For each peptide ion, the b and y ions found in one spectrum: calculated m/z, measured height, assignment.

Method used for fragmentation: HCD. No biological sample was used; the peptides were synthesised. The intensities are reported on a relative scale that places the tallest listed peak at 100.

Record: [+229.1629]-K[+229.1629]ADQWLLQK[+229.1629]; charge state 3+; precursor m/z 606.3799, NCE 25
252.671 1 y2²⁺
309.213 3 y3²⁺
329.736 2 b2²⁺
376.276 12 y1
387.250 100 b3²⁺
451.279 10 b4²⁺
458.795 2 y5²⁺
504.334 27 y2
544.319 32 b5²⁺
600.861 59 b6²⁺
617.418 37 y3
657.403 41 b7²⁺
721.432 13 b8²⁺
730.502 11 y4
773.492 2 b3
916.582 5 y5
1044.640 36 y6
1087.630 2 b5
1200.714 3 b6

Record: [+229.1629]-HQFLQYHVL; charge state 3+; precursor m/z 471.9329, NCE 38
132.102 6 y1
184.118 14 b1²⁺
231.170 11 y2
248.147 51 b2²⁺
321.682 36 b3²⁺
367.229 100 b1
368.229 31 y3
378.224 20 b4²⁺
442.253 32 b5²⁺
495.288 66 b2
523.785 5 b6²⁺
524.285 2 y8²⁺
531.293 6 y4
642.356 33 b3
659.351 4 y5
755.440 24 b4
772.435 4 y6
883.499 19 b5
1046.562 7 b6
1047.562 4 y8

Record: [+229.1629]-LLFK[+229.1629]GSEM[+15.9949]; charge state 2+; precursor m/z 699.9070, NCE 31
166.053 3 y1
343.254 33 b1
439.149 2 y4
456.338 22 b2
480.836 28 b4²⁺
509.347 9 b5²⁺
528.784 3 y7²⁺
552.863 17 b6²⁺
617.384 100 b7²⁺
796.407 5 y5
943.476 9 y6
960.665 1 b4
1056.560 12 y7

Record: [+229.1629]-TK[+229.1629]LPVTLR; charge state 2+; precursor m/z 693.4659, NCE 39
175.119 100 y1
288.203 14 y2
331.218 24 b1
389.251 10 y3
449.810 7 b4²⁺
488.319 4 y4
499.344 21 b5²⁺
528.361 6 y7²⁺
549.868 12 b6²⁺
585.372 30 y5
688.476 28 b2
698.456 11 y6
801.560 23 b3
898.613 7 b4
997.681 7 b5
1055.714 9 y7
1098.729 5 b6

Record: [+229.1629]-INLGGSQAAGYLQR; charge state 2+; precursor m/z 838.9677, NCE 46
175.119 100 y1
303.178 22 y2
343.254 77 b1
416.262 7 y3
457.297 95 b2
570.381 25 b3
579.325 5 y4
627.403 27 b4
636.346 12 y5
684.424 40 b5
707.383 13 y6
771.456 24 b6
778.421 9 y7
899.515 26 b7
970.552 11 b8
1041.589 9 b9
1050.533 4 y10
1098.610 11 b10
1107.554 11 y11
1220.638 7 y12
1334.681 5 y13